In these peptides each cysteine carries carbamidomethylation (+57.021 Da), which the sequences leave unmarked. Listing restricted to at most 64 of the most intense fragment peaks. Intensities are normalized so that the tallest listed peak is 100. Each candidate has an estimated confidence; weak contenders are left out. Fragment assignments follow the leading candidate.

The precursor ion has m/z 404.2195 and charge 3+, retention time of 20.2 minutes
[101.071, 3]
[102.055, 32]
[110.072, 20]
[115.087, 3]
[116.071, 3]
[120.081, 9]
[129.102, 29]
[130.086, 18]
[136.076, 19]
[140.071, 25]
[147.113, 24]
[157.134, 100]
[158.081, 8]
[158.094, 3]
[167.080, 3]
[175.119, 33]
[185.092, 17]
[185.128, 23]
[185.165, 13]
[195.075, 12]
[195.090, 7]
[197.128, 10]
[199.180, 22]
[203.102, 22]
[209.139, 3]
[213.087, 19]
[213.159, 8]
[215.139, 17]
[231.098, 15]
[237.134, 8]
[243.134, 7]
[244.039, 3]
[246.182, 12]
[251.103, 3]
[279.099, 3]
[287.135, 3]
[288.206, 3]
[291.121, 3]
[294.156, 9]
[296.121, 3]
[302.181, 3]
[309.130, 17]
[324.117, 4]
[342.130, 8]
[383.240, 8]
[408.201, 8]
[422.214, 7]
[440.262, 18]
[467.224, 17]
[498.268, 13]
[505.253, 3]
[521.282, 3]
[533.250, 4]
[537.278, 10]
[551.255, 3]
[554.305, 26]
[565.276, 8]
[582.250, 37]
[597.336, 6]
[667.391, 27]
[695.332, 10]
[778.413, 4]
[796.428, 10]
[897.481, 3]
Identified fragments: imm. E = 102.055, imm. H = 110.072, y1-H2O = 129.102, y1-NH3 = 130.086, y1 = 147.113, a2 = 157.134, b2 = 185.128, y2 = 246.182, int. GHV = 294.156, int. NGH = 309.130, y3 = 383.240, int. NGHV = 408.201, int. LNGH = 422.214, y4 = 440.262, y9-NH3²⁺ = 505.253, y5-NH3 = 537.278, y5 = 554.305, y6 = 667.391, y7-H2O = 778.413, y7 = 796.428, y8 = 897.481
Peptide call: ALETELNGHVK
Chance of being right: 0.99
Modifications: none
Monoisotopic mass: 1209.6354 Da
Precursor mass error: +1.1 ppm
Intensity explained: 49%
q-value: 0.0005
From protein: Annexin (PHATR_44109, B5Y5D4)
Residues: 235-245
Order not fixed by the main ion series: A1-L2

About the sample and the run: The sample was obtained from Phaeodactylum tricornutum. The study provides a reference proteome of the model diatom Phaeodactylum tricornutum under nitrogen shortage. Cells were grown for 7 days in triplicate flasks in nitrogen-rich (10N10P) or nitrate-free (00N10P) artificial seawater medium, and proteomes were compared by label-free quantitative proteomics. The sample: strain: Pt1 CCMP2561; material: cells; time: 7 days. Digest: trypsin. Recorded with HCD fragmentation (instrument: Q Exactive HF).